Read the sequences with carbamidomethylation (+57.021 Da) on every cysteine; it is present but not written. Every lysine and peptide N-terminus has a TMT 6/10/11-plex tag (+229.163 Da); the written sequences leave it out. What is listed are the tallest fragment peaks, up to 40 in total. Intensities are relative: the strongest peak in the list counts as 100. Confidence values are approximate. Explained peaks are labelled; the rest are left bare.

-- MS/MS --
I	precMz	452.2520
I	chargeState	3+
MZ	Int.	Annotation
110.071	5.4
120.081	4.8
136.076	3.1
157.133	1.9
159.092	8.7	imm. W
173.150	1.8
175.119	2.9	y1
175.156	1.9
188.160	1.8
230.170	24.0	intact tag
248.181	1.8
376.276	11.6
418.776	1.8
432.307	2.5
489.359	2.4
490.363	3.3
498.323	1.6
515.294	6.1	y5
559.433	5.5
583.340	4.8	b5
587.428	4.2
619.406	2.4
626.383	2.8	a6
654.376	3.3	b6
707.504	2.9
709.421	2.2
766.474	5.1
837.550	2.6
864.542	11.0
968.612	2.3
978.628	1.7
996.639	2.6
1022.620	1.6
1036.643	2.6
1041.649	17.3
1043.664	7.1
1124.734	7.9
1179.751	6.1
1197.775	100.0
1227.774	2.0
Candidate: AGPAGAWPVGSR (prob. 90%)
PTMs: only the fixed ones | Calculated mass: 1353.7356 Da | Precursor error: -1.1 ppm | Intensity explained: 18% | Cleavages seen: 4 of 11 | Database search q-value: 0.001 | Protein match: Ubiquitin thioesterase OTU1 (YOD1, Q5VVQ6) | Taxon: Homo sapiens | Measured neutral mass: 1353.734 Da

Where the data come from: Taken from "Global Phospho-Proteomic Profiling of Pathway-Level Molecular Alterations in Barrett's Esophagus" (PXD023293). Species sampled: Homo sapiens. The proteins had been digested by trypsin. What were the spectra measured on? Q Exactive HF-X. Charge deconvolution was applied to those fragments whose charge was readable.